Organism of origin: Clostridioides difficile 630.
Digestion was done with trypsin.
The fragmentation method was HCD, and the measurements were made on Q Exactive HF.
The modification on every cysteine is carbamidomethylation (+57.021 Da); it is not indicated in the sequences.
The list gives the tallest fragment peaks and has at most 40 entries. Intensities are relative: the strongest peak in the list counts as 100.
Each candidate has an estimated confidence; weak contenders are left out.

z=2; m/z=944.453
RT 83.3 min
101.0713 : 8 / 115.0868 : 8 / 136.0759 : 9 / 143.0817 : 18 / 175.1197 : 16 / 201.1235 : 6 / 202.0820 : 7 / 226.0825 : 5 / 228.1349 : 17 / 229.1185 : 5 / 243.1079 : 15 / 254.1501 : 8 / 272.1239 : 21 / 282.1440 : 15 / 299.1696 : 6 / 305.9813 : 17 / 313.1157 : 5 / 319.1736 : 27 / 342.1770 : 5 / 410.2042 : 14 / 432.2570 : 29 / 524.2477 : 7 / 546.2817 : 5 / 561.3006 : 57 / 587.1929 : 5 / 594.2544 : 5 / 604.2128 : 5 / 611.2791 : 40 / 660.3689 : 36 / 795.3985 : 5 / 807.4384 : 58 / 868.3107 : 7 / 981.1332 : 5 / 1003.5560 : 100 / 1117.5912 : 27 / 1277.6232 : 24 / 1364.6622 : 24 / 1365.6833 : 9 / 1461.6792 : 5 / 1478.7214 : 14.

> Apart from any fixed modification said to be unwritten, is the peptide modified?
Modified: yes (cyclisation to pyroglutamate on the N-terminus).

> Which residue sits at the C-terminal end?
R, that is, arginine.

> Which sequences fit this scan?
[Gln->pyro-Glu]-QAVQNSCNPVFVELGSR
Assignment confidence: 99%

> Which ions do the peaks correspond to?
175.1197 -> y1+, 319.1736 -> y3+, 432.2570 -> y4+, 561.3006 -> y5+, 660.3689 -> y6+, 807.4384 -> y7+, 1003.5560 -> y9+, 1117.5912 -> y10+, 1277.6232 -> y11+, 1364.6622 -> y12+, 1478.7214 -> y13+, 282.1440 -> b3+, 410.2042 -> b4+, 524.2477 -> b5+, 611.2791 -> b6+, 1461.6792 -> y13-NH3+, 594.2544 -> b6-NH3+, 254.1501 -> a3+, 201.1235 -> internal VE-CO, 202.0820 -> internal NS, 228.1349 -> internal VQ, 229.1185 -> internal VE, 243.1079 -> internal QN, 299.1696 -> internal AVQ, 342.1770 -> internal VQN, 101.0713 -> Q immonium

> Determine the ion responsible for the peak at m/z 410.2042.
Identity of m/z 410.2042: b4+ - the first 4 residues (QAVQ), charge 1+.

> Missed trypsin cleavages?
None.

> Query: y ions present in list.
y1, y3, y4, y5, y6, y7, y9, y10, y11, y12 and y13.